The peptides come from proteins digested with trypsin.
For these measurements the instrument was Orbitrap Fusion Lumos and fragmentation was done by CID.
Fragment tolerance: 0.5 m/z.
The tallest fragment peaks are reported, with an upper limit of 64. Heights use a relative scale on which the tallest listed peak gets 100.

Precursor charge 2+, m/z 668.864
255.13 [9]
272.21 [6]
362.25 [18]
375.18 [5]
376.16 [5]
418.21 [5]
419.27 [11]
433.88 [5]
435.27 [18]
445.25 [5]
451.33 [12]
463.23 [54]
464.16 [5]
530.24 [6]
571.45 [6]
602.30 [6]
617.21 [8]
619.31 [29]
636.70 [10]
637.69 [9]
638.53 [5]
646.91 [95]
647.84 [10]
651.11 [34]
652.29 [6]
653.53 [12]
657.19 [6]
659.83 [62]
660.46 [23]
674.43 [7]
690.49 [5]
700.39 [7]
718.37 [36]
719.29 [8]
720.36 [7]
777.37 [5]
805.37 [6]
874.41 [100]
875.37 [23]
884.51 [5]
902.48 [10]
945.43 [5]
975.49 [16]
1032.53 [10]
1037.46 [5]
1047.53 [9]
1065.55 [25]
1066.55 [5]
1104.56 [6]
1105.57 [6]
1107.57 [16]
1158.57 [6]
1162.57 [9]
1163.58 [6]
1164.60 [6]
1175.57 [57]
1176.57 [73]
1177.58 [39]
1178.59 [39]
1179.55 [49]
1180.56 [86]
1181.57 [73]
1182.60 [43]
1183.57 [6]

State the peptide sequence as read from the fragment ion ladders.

For the precursor at m/z 668.864 in charge state 2+, the neutral mass is 1335.713 Da.

y ladder as read from the C-terminus, with water plus a proton (19.018) as the base:
y2 272.21: +253.19 = a mass that would fit P + R
y? 619.31: +347.10 = residues not identified by this step
y? 777.37: +158.06 = a mass that would fit A + S, or G + T
y? 874.41: +97.04 = P
y? 975.49: +101.08 = T
MH+ minus the last y ion: 361.23 = G with the terminal +304.21

b series, reading in from the N-terminus, initial value a proton (1.007):
b1 362.25: +361.24 = G with the terminal +304.21
b2 463.23: +100.98 = T
b4 617.21: +153.98 = a mass that would fit G + P
b5 718.37: +101.16 = T
b7 902.48: +184.11 = a mass that would fit A + L/I, or P + S
b8 1065.55: +163.07 = Y
b9 1162.57: +97.02 = P
Between the last b ion and the whole peptide (MH+ - H2O): 156.14 = R

Across the two ladders, b 617.21 to the complement of y 777.37: 56.85 = G

Putting the steps together: (+304.21)-GTPGT(184.11 Da)YPR. This is not a full sequence.

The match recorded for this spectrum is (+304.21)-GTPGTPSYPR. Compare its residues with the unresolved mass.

184.11 Da is PS, whose residues add up to 184.085.
Its calculated mass is 1335.711 Da, and the precursor gives 1335.713.

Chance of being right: 99%
Interpreted peaks: y_2-NH3+ (255.13), y_2+ (272.21), b_1+ (362.25), y_3-NH3+ (418.21), y_3+ or a_2+ (435.27), b_2-H2O+ (445.25), b_2+ (463.23), b_2+ isotope (464.16), y_5-NH3+ (602.30), b_4+ (617.21), y_5+ (619.31), p-H2O++ (659.83), a_5+ (690.49), b_5-H2O+ (700.39), b_5+ (718.37), b_5+ isotope (719.29), y_7+ (777.37), y_8+ (874.41), y_8+ isotope (875.37), b_7-H2O+ (884.51), b_7+ (902.48), y_9+ (975.49), b_8-H2O+ (1047.53), b_8+ (1065.55), b_8+ isotope (1066.55), b_9+ (1162.57), b_9+ isotope (1163.58)